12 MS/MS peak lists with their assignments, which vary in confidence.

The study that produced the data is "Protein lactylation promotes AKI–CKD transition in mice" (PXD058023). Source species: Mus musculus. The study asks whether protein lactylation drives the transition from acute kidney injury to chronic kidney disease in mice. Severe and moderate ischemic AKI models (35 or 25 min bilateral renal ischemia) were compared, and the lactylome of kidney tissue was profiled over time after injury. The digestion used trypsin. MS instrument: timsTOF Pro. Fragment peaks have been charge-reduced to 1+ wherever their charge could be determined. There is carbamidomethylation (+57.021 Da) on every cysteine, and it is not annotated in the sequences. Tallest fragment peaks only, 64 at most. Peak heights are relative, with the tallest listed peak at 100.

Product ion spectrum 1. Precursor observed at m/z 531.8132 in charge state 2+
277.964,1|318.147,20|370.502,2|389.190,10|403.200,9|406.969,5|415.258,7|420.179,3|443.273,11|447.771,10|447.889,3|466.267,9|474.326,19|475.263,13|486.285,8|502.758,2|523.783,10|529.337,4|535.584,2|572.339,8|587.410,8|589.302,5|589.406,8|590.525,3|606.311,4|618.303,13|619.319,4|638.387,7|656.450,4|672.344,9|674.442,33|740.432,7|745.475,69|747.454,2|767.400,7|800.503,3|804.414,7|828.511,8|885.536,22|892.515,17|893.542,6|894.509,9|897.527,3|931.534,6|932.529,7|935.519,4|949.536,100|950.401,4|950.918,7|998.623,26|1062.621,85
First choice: IGM(+15.99)ASLK(+86.04)IK (prob. 80%); else IGM(+15.99)ASLKIK(+86.04) (prob. 10%)
Assigned peaks (best match): 949.536 y8 | 1062.621 p | 745.475 y6 | 674.442 y5 | 885.536 y8-64 | 318.147 b3 | 474.326 y3 | 892.515 y7 | 389.190 b4 | 466.267 y8-18(2+) | 828.511 y7-64 | 587.410 y4 | 931.534 y8-18 | 589.302 b6

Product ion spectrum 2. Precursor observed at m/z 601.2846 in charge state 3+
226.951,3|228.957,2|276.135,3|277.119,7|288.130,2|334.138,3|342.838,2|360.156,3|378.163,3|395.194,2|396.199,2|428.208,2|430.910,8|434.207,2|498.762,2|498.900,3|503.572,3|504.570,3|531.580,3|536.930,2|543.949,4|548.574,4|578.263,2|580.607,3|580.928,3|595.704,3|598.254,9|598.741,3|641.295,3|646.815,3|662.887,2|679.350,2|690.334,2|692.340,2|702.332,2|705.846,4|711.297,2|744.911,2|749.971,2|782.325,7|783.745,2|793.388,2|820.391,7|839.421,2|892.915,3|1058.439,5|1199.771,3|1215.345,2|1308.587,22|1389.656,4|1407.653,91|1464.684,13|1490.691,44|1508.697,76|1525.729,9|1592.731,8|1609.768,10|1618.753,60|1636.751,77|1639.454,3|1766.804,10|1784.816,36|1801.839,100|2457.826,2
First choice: DHEK(+86.04)DAFEHIVTQF (prob. 90%)
Mods: hydroxyisobutyrylation on K4; Precursor error: +0.1 ppm; Cleavages seen: 8 of 13
Assigned peaks: 1801.839 p | 1407.653 b11 | 1636.751 b13 | 1508.697 b12 | 1618.753 b13-18 | 1490.691 b12-18 | 1308.587 b10 | 598.254 b9(2+) | 782.325 b6 | 277.119 y2-17 | 1058.439 b8 | 1389.656 b11-18 | 378.163 y3-17 | 334.138 internal DAF | 276.135 y2-18 | 578.263 b4-18 | 711.297 b5 | 395.194 y3

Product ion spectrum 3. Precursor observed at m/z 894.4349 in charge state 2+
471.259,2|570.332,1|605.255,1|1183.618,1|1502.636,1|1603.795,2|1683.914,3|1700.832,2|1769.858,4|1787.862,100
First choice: SPYQEFTDHLVK(+86.04)TH (prob. 40%)
Assigned peaks: 1787.862 p | 471.259 y3 | 1700.832 y13 | 1603.795 y12 | 570.332 y4 | 1183.618 y9 | 605.255 b5

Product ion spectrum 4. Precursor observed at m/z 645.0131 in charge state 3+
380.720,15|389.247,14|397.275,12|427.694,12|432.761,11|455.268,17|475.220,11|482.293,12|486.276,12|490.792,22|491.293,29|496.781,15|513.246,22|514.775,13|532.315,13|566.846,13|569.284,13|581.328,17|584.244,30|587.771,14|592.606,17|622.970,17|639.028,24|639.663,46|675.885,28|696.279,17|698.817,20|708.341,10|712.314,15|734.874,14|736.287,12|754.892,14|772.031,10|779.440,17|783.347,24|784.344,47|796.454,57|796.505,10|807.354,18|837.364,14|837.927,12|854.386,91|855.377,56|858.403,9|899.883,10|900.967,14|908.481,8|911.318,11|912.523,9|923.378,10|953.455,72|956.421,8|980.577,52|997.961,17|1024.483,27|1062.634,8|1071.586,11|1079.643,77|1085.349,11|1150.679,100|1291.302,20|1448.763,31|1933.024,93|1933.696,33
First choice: QKLDPK(+86.04)IAVAAQNCYK (prob. 85%)
Mods: hydroxyisobutyrylation on K6; Precursor error: +1.9 ppm; Cleavages seen: 8 of 15
Assigned peaks: 1150.679 b10 | 1933.024 p | 854.386 y7 | 1079.643 b9 | 953.455 y8 | 796.454 b6 | 980.577 b8 | 1448.763 y12 | 584.244 y4 | 1024.483 y9 | 783.347 y6 | 490.792 b8(2+) | 455.268 b7(2+) | 779.440 b6-17 | 712.314 y5 | 837.364 y7-17 | 566.846 b10-18(2+) | 569.284 y10(2+) | 427.694 y7(2+) | 1062.634 b9-17

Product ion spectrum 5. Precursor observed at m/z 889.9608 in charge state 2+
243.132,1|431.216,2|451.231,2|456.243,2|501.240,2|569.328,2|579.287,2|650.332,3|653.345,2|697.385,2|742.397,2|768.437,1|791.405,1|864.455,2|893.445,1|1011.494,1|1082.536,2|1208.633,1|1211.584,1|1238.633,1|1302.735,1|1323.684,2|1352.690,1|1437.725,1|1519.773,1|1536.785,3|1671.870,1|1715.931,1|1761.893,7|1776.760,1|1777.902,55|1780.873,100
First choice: LEVNLQAM(+15.99)K(+86.04)AQFER (prob. 40%)
Assigned peaks: 1536.785 y12 | 650.332 y5 | 451.231 y3 | 456.243 b4 | 579.287 y4 | 1082.536 y8 | 569.328 b5 | 864.455 y6 | 697.385 b6 | 1323.684 y10 | 653.345 y10-18(2+) | 1519.773 y12-17 | 1437.725 y11 | 243.132 b2 | 768.437 b7 | 1011.494 y7

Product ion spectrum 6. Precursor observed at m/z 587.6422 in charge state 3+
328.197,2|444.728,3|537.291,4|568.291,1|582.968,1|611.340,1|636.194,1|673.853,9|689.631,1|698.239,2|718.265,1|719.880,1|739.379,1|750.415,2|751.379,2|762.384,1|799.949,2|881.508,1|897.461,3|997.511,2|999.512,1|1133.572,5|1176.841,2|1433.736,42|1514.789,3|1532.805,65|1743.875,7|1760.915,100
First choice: DLVSK(+86.04)MLHVDPHQR (prob. 40%)
Assigned peaks: 1760.915 p | 1532.805 y12 | 1433.736 y11 | 673.853 y10(2+) | 537.291 y4 | 1514.789 y12-18 | 444.728 y7(2+) | 751.379 y6 | 611.340 b5-18

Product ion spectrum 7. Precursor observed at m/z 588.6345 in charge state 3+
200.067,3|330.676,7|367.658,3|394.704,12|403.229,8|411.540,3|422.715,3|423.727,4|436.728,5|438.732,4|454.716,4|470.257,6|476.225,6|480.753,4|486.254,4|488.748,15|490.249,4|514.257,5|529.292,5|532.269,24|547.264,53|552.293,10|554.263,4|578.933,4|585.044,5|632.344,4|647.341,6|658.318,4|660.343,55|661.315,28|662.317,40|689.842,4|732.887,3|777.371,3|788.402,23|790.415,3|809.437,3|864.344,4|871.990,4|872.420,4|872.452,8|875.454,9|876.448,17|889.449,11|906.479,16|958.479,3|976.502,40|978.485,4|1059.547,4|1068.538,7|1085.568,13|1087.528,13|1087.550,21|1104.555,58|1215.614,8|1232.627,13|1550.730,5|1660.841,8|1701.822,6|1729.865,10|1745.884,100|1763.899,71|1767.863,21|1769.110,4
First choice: RFGDAIQTK(+86.04)EEEVR (prob. 90%)
Mods: hydroxyisobutyrylation on K9; Precursor error: -1.9 ppm; Cleavages seen: 8 of 13
Assigned peaks: 1763.899 p | 1104.555 y8 | 660.343 b6 | 547.264 b5 | 976.502 y7 | 661.315 y5 | 532.269 y4 | 788.402 b7 | 488.748 y7(2+) | 1087.528 y8-17 | 1232.627 b10 | 1085.568 b9-18 | 394.704 b7(2+) | 889.449 b8 | 552.293 b9(2+) | 875.454 y6 | 1215.614 b10-17 | 403.229 y3 | 330.676 b6(2+) | 476.225 b4 | 514.257 y4-18 | 872.420 b8-17 | 958.479 y7-18

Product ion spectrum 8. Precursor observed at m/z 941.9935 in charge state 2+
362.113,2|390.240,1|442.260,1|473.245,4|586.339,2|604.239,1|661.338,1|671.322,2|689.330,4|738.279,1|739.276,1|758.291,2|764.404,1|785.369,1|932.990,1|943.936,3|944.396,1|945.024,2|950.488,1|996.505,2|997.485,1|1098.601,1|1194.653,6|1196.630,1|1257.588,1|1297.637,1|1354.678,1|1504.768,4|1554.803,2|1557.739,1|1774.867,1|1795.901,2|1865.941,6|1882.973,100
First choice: LK(+86.04)NSCPPTAELLGSPGR (prob. 40%)
Assigned peaks: 1882.973 p | 1194.653 y12 | 689.330 b5 | 473.245 y5 | 671.322 b5-18 | 1554.803 b14 | 586.339 y6 | 932.990 p-18(2+) | 442.260 b3 | 1354.678 y13 | 1297.637 b11 | 661.338 a5

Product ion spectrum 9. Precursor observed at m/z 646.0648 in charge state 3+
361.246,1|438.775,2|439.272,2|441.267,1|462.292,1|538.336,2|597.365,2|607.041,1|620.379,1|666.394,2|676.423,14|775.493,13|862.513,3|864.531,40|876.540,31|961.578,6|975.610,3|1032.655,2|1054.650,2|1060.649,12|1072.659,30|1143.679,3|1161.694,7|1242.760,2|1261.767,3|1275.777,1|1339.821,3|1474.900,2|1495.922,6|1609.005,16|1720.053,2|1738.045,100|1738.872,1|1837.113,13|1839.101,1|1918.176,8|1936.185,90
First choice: VVEIRPGLPVTVK(+86.04)TTLK (prob. 90%)
Mods: hydroxyisobutyrylation on K13; Precursor error: -2.2 ppm; Cleavages seen: 13 of 16
Assigned peaks: 1738.045 y15 | 1936.185 p | 864.531 b8 | 876.540 y7 | 1072.659 y9 | 1609.005 y14 | 676.423 y5 | 1837.113 y16 | 775.493 y6 | 1060.649 b10 | 1161.694 b11 | 961.578 b9 | 1495.922 y13 | 1143.679 b11-18 | 1339.821 y12 | 975.610 y8 | 1474.900 b13 | 1242.760 y11 | 1032.655 a10 | 1054.650 y9-18 | 1720.053 y15-18 | 438.775 y7(2+) | 441.267 b4 | 462.292 y4 | 361.246 y3

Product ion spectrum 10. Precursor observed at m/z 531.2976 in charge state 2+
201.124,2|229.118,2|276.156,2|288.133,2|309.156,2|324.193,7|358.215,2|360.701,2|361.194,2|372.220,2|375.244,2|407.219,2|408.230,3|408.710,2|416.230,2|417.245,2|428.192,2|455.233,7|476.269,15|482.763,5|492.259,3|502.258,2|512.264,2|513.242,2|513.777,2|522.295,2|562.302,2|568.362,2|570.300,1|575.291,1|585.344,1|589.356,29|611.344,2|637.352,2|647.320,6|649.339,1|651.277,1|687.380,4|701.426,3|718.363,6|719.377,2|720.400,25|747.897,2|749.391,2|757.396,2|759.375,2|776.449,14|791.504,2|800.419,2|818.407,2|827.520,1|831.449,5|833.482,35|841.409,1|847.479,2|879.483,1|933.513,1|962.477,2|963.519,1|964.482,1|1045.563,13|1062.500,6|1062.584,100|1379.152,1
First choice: EVLMLK(+86.04)DK (prob. 60%); else EVLMLKDK(+86.04) (prob. 25%)
Assigned peaks (best match): 833.482 y6 | 589.356 y4 | 720.400 y5 | 476.269 y3 | 324.193 b3-18 | 455.233 b4-18 | 417.245 y6(2+) | 201.124 a2 | 358.215 internal LML | 522.295 p-18(2+) | 229.118 b2 | 360.701 y5(2+)

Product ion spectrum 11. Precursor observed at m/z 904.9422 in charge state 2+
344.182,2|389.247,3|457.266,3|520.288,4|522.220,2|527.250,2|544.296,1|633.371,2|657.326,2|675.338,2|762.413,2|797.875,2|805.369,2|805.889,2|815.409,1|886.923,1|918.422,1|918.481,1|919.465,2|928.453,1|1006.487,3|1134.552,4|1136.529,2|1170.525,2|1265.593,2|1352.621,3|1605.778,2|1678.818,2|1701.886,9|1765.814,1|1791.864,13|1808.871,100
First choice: LTELSMQDEELMK(+86.04)R (prob. 90%)
Mods: hydroxyisobutyrylation on K13; Precursor error: +0.1 ppm; Cleavages seen: 11 of 13
Assigned peaks: 1808.871 p | 520.288 y3 | 1134.552 y8 | 389.247 y2 | 457.266 b4 | 1352.621 y10 | 1006.487 y7 | 657.326 b6-18 | 633.371 y4 | 344.182 b3 | 762.413 y5 | 1265.593 y9 | 797.875 y12(2+) | 675.338 b6 | 544.296 b5 | 918.422 b8

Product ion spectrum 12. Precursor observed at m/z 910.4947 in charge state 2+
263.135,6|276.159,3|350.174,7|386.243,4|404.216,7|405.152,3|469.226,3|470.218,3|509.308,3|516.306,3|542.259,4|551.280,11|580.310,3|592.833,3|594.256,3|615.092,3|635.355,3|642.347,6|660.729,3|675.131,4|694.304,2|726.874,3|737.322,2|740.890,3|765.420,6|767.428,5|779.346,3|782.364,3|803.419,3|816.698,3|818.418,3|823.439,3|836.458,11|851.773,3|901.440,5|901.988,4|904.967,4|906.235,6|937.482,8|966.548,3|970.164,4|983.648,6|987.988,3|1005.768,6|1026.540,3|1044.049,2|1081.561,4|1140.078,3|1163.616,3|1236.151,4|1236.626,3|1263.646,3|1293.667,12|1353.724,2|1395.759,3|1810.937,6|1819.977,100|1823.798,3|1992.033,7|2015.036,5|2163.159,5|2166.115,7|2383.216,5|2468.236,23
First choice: VSVQLDQLTAK(+86.04)FQEK (prob. 90%)
Mods: hydroxyisobutyrylation on K11; Precursor error: +1.2 ppm; Cleavages seen: 8 of 14
Assigned peaks: 1819.977 p | 1293.667 y10 | 836.458 y6 | 551.280 y4 | 937.482 y7 | 404.216 y3 | 642.347 b6 | 765.420 y5 | 901.988 p-17(2+) | 635.355 b11(2+) | 276.159 y2 | 509.308 b5-18